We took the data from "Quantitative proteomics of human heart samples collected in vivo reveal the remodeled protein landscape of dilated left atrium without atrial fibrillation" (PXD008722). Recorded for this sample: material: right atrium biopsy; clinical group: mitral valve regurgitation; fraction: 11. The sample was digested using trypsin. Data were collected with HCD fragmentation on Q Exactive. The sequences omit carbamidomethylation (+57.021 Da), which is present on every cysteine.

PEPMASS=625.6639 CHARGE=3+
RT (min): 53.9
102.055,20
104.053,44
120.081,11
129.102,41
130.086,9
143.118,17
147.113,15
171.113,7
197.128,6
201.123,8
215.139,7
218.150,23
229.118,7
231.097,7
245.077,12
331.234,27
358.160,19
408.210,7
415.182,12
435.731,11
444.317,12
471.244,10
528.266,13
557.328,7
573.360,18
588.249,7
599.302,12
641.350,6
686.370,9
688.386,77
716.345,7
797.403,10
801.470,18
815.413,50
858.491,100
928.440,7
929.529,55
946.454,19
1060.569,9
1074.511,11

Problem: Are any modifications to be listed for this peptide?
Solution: Yes, it carries deamidation on N3.

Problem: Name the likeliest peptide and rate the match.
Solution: VKN(+0.98)LTEEMAGLDEIIAK (95%)

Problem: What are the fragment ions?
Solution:
102.055: immonium E
104.053: immonium M
129.102: y1-H2O
130.086: y1-NH3
143.118: int GL-CO
147.113: y1
171.113: int GL
197.128: int LT-H2O
201.123: y2-NH3
215.139: int LT
218.150: y2
229.118: int N(+0.98)L
231.097: int TE
245.077: int DE
331.234: y3
358.160: int LDE
408.210: b7 2+
415.182: int GLDE
444.317: y4
471.244: int LDEI
557.328: b5
573.360: y5
686.370: b6
688.386: y6
797.403: b7-H2O
801.470: y7
815.413: b7
858.491: y8
928.440: b8-H2O
929.529: y9
946.454: b8
1060.569: y10
1074.511: b10

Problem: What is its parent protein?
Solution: Myosin-6 (MYH6, P13533), residues 977 to 993 (shared; other genes: 1).